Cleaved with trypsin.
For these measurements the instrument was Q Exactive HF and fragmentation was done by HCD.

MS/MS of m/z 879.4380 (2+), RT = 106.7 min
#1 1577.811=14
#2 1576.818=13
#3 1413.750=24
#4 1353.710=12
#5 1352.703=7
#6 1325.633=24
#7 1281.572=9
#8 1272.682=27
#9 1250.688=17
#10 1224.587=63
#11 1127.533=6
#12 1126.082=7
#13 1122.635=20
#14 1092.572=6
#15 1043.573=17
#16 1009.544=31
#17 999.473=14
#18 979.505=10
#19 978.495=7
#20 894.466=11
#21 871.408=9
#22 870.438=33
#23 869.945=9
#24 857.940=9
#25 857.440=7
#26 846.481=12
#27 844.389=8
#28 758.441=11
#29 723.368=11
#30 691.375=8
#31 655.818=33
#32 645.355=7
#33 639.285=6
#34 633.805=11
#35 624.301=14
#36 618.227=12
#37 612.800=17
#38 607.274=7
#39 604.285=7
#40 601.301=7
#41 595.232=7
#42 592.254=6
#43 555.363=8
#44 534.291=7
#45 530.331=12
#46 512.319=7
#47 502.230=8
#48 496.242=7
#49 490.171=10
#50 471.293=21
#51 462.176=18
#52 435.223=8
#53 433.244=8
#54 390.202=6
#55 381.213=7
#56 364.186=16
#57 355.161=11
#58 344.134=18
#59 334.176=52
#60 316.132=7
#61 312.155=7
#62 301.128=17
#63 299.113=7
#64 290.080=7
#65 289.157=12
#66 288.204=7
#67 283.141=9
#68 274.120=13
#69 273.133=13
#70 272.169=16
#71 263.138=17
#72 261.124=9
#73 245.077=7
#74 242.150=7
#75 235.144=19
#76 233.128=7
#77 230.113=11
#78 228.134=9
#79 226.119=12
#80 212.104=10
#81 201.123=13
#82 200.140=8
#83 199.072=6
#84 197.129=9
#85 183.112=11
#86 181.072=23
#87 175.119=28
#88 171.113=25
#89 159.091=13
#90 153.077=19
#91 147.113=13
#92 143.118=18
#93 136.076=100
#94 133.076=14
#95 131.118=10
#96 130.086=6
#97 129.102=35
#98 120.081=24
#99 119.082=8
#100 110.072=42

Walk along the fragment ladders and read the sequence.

From precursor m/z 879.4380 and charge 2+, the neutral mass comes to 1756.861 Da.

y ladder, read from the C-terminal end, beginning with water plus a proton (19.018):
y1 147.113: +128.095 = K
y3 381.213: +234.100 = a gap that fits A + Y, or F + S, or H + P (order open)
y4 496.242: +115.029 = D
y5 624.301: +128.059 = Q
y6 723.368: +99.067 = V
y7 870.438: +147.070 = F
y8 999.473: +129.035 = E
y9 1127.533: +128.060 = Q
y10 1224.587: +97.054 = P
y11 1325.633: +101.046 = T
From the last y ion to the intact peptide (MH+): 432.24 = an unresolved gap

b series, read from the N-terminus, starting from a proton (1.007):
b2 171.113: +170.106 = a gap that fits A + V, or G + L/I (order open)
b3 334.176: +163.063 = Y
b4 433.244: +99.068 = V
b5 534.291: +101.047 = T

So far the sequence reads [170.106]YVTPQEFVQD[234.100]K, with masses in place of the unread parts.

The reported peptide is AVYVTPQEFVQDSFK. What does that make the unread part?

170.106 Da is AV, whose residues add up to 170.106.
234.100 Da is SF, whose residues add up to 234.100.
The peptide's calculated mass is 1756.867 Da.

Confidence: firm, 99%
Matched peaks:
120.081: F immonium
129.102: y1-H2O
130.086: y1-NH3
136.076: Y immonium
143.118: a2
147.113: y1
171.113: b2
334.176: b3
355.161: int(PQE)
364.186: y3-NH3
381.213: y3
433.244: b4
496.242: y4
502.230: int(PQEF)
534.291: b5
601.301: int(PQEFV)
604.285: y10-NH3(2+)
607.274: y5-NH3
612.800: y10(2+)
624.301: y5
723.368: y6
870.438: y7
999.473: y8
1127.533: y9
1224.587: y10
1325.633: y11